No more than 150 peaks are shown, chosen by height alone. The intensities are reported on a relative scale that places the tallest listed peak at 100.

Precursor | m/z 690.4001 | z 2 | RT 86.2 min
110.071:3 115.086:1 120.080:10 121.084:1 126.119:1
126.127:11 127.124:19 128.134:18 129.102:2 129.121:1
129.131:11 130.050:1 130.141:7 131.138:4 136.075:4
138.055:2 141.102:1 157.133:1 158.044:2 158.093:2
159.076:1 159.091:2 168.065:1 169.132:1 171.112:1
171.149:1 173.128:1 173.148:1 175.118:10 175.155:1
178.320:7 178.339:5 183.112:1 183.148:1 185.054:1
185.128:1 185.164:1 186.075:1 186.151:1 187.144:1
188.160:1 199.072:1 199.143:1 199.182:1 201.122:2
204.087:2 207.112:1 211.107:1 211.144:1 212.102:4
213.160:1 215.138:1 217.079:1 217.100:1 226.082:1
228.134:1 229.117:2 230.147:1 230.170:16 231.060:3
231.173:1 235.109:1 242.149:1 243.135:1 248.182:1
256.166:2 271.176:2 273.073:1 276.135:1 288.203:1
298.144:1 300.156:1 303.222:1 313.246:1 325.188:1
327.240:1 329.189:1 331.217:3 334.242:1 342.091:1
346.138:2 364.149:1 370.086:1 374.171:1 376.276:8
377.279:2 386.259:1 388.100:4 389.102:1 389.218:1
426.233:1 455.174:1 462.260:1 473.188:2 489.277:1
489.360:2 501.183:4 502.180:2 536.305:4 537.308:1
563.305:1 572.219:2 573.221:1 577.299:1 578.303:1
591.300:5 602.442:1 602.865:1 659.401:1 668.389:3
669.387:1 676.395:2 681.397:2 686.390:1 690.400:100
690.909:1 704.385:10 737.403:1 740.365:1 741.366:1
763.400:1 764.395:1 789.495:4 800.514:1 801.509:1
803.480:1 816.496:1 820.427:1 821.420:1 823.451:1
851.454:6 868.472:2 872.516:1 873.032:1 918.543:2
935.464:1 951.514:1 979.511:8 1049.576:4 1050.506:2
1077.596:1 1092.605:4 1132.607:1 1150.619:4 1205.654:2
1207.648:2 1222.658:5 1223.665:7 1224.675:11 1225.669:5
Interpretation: (tmt)-TMEIFQLLR (0.99)
Theoretical neutral mass: 1378.7845 Da
Protein: Mediator of RNA polymerase II transcription subunit 30 (MED30, Q96HR3)
Measured neutral mass: 1378.786 Da
Peak identities: imm F at 120.080, imm F isotope at 121.084, reporter at 126.119, reporter at 126.127, reporter at 127.124, reporter at 128.134, reporter at 129.131, reporter at 130.141, reporter at 131.138, y1-NH3 at 158.093, y1 at 175.118, tag ion at 230.170, tag ion isotope at 231.173, y2-NH3 at 271.176, y2 at 288.203, a1 at 303.222, b1 at 331.217, internal MEI at 374.171, internal IFQ at 389.218, b2 at 462.260, a3 at 563.305, b3 at 591.300, precursor-H2O++ at 681.397, precursor++ at 690.400, b4 at 704.385, y6 at 789.495, b5 at 851.454, y7 at 918.543, a6 at 951.514, b6 at 979.511, y8 at 1049.576, b7 at 1092.605

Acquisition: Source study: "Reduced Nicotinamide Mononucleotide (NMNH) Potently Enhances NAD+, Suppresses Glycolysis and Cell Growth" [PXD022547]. In terms of species, the sample is from Homo sapiens. Digested with trypsin. Instrument and fragmentation method: Orbitrap Fusion Lumos, HCD.